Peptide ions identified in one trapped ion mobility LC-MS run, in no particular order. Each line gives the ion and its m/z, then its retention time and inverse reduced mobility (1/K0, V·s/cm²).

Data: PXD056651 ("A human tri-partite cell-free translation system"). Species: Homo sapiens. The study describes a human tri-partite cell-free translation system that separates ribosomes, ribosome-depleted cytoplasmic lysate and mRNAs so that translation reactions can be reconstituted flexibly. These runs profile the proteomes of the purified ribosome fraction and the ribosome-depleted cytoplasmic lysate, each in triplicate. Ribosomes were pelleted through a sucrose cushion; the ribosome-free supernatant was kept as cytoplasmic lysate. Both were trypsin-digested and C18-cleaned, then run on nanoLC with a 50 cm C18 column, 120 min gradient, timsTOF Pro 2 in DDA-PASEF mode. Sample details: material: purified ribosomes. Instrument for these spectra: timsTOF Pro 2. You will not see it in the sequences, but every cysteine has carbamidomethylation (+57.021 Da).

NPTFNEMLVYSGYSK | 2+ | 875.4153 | 78.8 min | 1.083
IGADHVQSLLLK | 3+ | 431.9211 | 58.3 min | 0.786
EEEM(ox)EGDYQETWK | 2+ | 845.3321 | 36.0 min | 1.016
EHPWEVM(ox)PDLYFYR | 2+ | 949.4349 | 83.1 min | 1.123
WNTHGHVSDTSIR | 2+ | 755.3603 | 20.4 min | 0.983
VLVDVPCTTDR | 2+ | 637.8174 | 52.6 min | 0.928
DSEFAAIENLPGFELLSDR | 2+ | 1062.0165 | 105.0 min | 1.211
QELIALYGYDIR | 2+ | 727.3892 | 85.5 min | 1.028
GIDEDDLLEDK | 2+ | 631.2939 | 55.7 min | 0.930
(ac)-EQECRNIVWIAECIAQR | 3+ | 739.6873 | 79.4 min | 0.966
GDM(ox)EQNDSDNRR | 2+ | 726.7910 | 5.2 min | 0.926
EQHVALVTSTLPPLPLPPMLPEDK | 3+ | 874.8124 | 104.3 min | 1.006
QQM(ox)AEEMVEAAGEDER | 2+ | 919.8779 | 42.0 min | 1.057
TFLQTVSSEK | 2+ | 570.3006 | 46.4 min | 0.889
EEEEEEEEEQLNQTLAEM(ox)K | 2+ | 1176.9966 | 56.9 min | 1.204
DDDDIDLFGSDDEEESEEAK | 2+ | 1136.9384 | 72.1 min | 1.195
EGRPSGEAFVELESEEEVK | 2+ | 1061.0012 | 60.1 min | 1.172
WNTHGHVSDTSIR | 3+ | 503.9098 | 20.4 min | 0.806
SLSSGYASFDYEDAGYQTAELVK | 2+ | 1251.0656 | 84.2 min | 1.282
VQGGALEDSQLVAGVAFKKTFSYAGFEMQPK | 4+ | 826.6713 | 94.1 min | 0.998
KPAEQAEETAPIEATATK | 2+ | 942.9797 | 29.9 min | 1.107
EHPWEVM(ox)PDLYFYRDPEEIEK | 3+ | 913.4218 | 81.9 min | 1.000
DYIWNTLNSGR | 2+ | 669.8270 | 75.2 min | 0.951
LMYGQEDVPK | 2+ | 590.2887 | 41.6 min | 0.888
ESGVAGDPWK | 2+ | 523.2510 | 35.8 min | 0.820
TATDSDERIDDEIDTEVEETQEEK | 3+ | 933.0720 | 60.1 min | 0.979